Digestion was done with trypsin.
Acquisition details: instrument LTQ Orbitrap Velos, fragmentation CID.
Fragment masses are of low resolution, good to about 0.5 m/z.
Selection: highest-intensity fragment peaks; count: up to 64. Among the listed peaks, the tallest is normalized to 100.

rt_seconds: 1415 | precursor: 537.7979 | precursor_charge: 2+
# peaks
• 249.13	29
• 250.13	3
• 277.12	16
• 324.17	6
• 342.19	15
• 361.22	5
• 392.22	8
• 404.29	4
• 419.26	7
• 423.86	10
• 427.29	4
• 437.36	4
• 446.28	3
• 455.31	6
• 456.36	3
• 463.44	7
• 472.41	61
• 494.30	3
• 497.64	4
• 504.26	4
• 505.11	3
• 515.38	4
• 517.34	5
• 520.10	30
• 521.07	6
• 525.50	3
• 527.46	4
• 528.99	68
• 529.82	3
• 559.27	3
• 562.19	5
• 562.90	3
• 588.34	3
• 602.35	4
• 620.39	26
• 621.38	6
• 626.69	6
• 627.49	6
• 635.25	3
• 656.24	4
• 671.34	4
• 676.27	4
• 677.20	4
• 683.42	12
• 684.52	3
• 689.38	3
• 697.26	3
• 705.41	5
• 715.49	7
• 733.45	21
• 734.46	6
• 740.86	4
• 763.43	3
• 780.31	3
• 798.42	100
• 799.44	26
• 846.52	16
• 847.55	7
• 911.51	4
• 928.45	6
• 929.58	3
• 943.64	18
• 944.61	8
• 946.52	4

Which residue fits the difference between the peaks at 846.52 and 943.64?
The gap amounts to 97.12; the matching residue is proline (P) at residue mass 97.05.

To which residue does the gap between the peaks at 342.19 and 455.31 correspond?
For a gap of 113.12, the match is leucine or isoleucine (L/I), with residue mass 113.08.

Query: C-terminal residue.
It is lysine (K).

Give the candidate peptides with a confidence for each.
  MPLLSEKEK, 0.99

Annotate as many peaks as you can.
404.29 = y3 +KEK; 620.39 = y5 +SE; 733.45 = y6 +L; 846.52 = y7 +L; 423.86 = y7++; 943.64 = y8 +P; 472.41 = y8++; 342.19 = b3 +MPL; 455.31 = b4 +L; 671.34 = b6 +SE; 928.45 = b8 +KE; 515.38 = y4-H2O; 602.35 = y5-H2O; 715.49 = y6-H2O; 324.17 = b3-H2O; 437.36 = b4-H2O; 911.51 = b8-NH3; 427.29 = a4; 528.99 = p-H2O++; 621.38 = y5 iso1; 734.46 = y6 iso1; 847.55 = y7 iso1; 929.58 = b8 iso1; 944.61 = y8 iso1

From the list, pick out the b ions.
b3, b4, b6 and b8.

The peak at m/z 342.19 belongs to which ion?
The ion at m/z 342.19 is b3, corresponding to the first 3 residues (MPL), charge 1+.

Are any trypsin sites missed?
The count is 1, after K7.